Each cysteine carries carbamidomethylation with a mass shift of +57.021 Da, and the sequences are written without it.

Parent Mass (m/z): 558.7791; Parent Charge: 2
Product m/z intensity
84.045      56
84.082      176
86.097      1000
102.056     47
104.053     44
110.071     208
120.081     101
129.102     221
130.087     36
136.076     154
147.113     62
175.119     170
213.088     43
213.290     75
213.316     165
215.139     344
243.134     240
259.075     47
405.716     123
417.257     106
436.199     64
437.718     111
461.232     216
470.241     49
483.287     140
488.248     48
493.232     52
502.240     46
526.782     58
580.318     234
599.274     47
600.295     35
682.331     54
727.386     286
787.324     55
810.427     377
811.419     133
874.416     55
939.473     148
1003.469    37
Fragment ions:
147.113 → y1 +K
417.257 → y3 +NR
580.318 → y4 +Y
727.386 → y5 +F
874.416 → y6 +M[Oxidation]
437.718 → y6^2+
1003.469 → y7 +E
502.240 → y7^2+
243.134 → b2 +IE
129.102 → y1-H2O
130.087 → y1-NH3
810.427 → y6-CH4SO
405.716 → y6-CH4SO^2+
939.473 → y7-CH4SO
470.241 → y7-CH4SO^2+
493.232 → y7-H2O^2+
215.139 → a2
526.782 → precursor-CH4SO^2+
84.045 → immonium E-H2O
84.082 → immonium K-NH3
86.097 → immonium L/I
102.056 → immonium E
104.053 → immonium M
120.081 → immonium F
136.076 → immonium Y
Match: IEM[Oxidation]FYNRK (very strong, 99%)
Molecular formula: C50H77N13O14S | Calculated monoisotopic mass: 1115.5434 Da | Error: +0.3 ppm | Explained intensity: 74% | Bonds covered: 6 of 7 | Order not shown by the fragments: N6-R7

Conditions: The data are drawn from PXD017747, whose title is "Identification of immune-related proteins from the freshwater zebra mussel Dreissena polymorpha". Organism: Dreissena polymorpha. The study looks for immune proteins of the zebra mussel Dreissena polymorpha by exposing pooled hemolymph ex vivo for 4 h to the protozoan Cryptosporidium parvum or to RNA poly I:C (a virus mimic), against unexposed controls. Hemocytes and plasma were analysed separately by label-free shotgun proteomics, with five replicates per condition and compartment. Protein digestion was performed with trypsin. Instrument used: Q Exactive HF.